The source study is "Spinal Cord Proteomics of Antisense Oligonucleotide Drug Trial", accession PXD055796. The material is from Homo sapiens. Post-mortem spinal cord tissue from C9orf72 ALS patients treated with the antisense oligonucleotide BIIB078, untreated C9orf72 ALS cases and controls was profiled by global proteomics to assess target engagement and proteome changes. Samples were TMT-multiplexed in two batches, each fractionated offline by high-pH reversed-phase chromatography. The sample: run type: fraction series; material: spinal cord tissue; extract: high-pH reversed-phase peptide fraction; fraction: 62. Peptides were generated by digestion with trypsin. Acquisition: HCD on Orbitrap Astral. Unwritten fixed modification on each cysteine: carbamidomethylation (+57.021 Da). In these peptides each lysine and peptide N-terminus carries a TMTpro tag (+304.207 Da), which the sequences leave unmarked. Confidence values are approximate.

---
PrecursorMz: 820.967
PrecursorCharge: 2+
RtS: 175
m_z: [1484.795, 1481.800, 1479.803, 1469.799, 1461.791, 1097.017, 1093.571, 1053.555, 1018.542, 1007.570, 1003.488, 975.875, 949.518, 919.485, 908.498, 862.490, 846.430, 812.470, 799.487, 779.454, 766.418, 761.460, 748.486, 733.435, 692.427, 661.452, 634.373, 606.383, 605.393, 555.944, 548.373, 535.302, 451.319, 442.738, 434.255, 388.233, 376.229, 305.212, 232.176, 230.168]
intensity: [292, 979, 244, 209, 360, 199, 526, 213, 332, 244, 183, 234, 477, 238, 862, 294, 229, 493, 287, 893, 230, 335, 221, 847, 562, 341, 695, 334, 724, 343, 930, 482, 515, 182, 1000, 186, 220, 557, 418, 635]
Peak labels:
* 451.319 = y1
* 548.373 = y2
* 605.393 = y3
* 692.427 = y4
* 779.454 = y5
* 908.498 = y6
* 1007.570 = y7
* 434.255 = b1
* 535.302 = b2
* 634.373 = b3
* 733.435 = b4
* 862.490 = b5
* 949.518 = b6
* 1093.571 = b8
* 1018.542 = b7-H2O
* 606.383 = a3
* 305.212 = intact tag
First choice: ETVVESSGPK - near certain
Modified residues: only the fixed ones; Formula: C59[13C]14H123N13[15N]4O24; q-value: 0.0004; Taxon: Homo sapiens; Measured neutral mass: 1639.919 Da